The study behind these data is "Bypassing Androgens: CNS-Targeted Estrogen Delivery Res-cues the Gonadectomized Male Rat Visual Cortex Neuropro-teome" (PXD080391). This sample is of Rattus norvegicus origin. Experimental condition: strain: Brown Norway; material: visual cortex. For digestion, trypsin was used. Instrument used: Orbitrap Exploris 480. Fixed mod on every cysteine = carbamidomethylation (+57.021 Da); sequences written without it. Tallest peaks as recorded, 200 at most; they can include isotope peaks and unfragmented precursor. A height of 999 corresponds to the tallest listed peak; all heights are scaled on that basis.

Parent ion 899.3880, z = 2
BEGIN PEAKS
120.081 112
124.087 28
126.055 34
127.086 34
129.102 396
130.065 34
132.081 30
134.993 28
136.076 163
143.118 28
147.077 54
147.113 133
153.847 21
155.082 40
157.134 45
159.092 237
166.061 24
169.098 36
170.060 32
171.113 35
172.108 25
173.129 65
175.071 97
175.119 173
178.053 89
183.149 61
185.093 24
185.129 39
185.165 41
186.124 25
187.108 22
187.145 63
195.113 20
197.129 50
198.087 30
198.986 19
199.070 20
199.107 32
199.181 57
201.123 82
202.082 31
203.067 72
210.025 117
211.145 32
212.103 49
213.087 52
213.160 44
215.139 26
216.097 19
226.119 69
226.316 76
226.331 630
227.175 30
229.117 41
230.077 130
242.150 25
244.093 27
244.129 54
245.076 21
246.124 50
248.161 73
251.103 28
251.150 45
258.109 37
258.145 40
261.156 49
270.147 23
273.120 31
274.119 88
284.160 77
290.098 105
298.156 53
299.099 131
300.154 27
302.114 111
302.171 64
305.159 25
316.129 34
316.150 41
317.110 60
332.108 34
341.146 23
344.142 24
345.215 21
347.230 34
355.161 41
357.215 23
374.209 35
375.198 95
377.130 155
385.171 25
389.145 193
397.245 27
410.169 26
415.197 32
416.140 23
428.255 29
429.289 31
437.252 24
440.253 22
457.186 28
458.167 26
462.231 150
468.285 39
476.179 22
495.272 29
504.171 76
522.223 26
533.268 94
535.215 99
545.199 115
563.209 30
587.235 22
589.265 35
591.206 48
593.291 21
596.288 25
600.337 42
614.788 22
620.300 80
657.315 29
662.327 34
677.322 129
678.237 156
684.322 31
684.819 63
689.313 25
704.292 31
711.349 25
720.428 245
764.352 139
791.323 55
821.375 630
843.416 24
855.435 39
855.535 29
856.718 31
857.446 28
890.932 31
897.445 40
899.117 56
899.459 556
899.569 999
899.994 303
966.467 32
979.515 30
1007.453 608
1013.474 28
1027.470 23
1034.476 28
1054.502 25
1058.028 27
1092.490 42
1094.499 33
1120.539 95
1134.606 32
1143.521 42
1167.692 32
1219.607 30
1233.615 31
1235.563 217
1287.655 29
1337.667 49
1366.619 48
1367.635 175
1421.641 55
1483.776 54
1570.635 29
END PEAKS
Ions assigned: 147.113 -> y1+ +K, 261.156 -> y2+ +N, 375.198 -> y3+ +N, 462.231 -> y4+ +S, 533.268 -> y5+ +A, 620.300 -> y6+ +S, 677.322 -> y7+ +G, 764.352 -> y8+ +S, 821.375 -> y9+ +G, 1007.453 -> y10+ +W, 1120.539 -> y11+ +I, 1235.563 -> y12+ +D, 1421.641 -> y13+ +W, 175.071 -> b2+ +SS, 290.098 -> b3+ +D, 377.130 -> b4+ +S, 563.209 -> b5+ +W, 678.237 -> b6+ +D, 791.323 -> b7+ +I, 129.102 -> y1-H2O+, 244.129 -> y2-NH3+, 545.199 -> b5-H2O+, 147.077 -> a2+, 535.215 -> a5+, 198.087 -> GSA-H2O internal, 202.082 -> GSG internal, 216.097 -> GSA internal, 273.120 -> ASN internal, 389.145 -> DSW internal, 415.197 -> WDI internal, 476.179 -> SDSW internal, 504.171 -> DSWD internal, 159.092 -> immonium W
Proposed peptides: {"SSDSWDIWGSGSASNNK": 0.99}
Modified residues: none; Monoisotopic mass: 1796.7602 Da; Error: +0.7 ppm; Explained intensity: 35%; Backbone bonds with an ion: 15 of 16; Protein match: ADP-ribosylation factor GTPase-activating protein 1 (Arfgap1, Q62848); Protein positions: 359-375; Organism: Rattus norvegicus; Residues whose order the peaks leave open: none